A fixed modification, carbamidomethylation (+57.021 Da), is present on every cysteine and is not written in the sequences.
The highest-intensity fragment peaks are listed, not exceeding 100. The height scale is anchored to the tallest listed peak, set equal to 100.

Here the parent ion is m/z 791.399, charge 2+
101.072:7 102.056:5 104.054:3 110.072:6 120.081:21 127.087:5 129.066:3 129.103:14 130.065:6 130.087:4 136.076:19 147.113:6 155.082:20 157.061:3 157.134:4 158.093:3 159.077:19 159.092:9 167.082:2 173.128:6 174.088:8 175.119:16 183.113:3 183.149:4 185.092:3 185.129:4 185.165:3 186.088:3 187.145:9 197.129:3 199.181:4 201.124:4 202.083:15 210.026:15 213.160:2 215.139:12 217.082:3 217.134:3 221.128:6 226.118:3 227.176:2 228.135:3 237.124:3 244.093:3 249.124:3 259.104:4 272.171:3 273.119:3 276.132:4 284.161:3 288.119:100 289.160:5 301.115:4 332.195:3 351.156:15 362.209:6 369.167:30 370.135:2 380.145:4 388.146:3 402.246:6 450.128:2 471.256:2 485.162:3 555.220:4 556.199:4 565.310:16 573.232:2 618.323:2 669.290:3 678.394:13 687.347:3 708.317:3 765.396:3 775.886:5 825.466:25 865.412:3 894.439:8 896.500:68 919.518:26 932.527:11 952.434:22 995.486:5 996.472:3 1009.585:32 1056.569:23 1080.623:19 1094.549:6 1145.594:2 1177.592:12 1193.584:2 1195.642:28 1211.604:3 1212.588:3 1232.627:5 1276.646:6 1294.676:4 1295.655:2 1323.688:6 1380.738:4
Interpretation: NSGQDAIAFLYLNR
Confidence in the match: 90%
Modified residues: none
Cleavages seen: 12 of 13
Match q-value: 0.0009
Measured neutral mass: 1580.783 Da
Annotation:
  101.07 imm(Q)
  120.08 imm(F)
  136.08 imm(Y)
  158.09 y1-NH3
  174.09 a2
  175.12 y1
  202.08 b2
  259.10 b3
  273.12 internal-SGQ
  289.16 y2
  301.12 internal-GQD
  332.20 internal-IAF
  370.14 b4-NH3
  388.15 internal-SGQD
  402.25 y3
  485.16 b5-NH3
  555.22 b6-H2O
  556.20 b6-NH3
  565.31 y4
  573.23 b6
  669.29 b7-NH3
  678.39 y5
  825.47 y6
  896.50 y7
  1009.59 y8
  1080.62 y9
  1195.64 y10
  1380.74 y12

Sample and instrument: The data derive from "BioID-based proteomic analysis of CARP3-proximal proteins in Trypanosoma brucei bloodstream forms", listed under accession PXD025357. Derived from Trypanosoma brucei. Recorded for this sample: material: cells; time: bloodstream form. Proteins were digested with trypsin. Note that the instrument was Q Exactive. Fragment m/z values are singly charged equivalents where a charge could be assigned, and as recorded otherwise.